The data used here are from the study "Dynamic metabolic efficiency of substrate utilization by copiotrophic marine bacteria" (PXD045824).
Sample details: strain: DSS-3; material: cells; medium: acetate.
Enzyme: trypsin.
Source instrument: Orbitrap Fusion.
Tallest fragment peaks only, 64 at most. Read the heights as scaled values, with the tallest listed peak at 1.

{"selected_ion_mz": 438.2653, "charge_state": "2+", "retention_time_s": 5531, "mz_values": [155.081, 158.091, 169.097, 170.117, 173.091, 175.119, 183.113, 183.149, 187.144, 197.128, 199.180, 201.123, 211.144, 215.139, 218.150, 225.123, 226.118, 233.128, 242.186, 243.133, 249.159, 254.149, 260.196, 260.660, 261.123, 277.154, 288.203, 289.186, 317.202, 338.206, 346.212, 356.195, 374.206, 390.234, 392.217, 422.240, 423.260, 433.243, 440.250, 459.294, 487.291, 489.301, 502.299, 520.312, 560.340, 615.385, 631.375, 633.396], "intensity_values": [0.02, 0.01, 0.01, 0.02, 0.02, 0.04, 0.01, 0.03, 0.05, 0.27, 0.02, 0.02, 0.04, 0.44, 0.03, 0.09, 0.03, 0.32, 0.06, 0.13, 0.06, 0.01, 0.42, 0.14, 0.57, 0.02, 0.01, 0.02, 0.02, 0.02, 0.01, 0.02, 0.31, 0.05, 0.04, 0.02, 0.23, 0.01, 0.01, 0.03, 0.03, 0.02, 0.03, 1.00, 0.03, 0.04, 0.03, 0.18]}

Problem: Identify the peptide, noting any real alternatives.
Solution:
1. ELLPYLK [very high, 99%]

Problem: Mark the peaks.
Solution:
260.196 y2
423.260 y3
520.312 y4
260.660 y4^2
633.396 y5
317.202 y5^2
243.133 b2
242.186 y2-18
502.299 y4-18
225.123 b2-18
338.206 b3-18
215.139 a2
183.149 internal LP-28
211.144 internal LP
233.128 internal PY-28
249.159 internal YL-28
261.123 internal PY
277.154 internal YL
374.206 internal LPY
487.291 internal LLPY

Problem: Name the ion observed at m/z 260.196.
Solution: The ion y2 gives the peak at m/z 260.196; it corresponds to the last 2 residues (LK), charge 1+.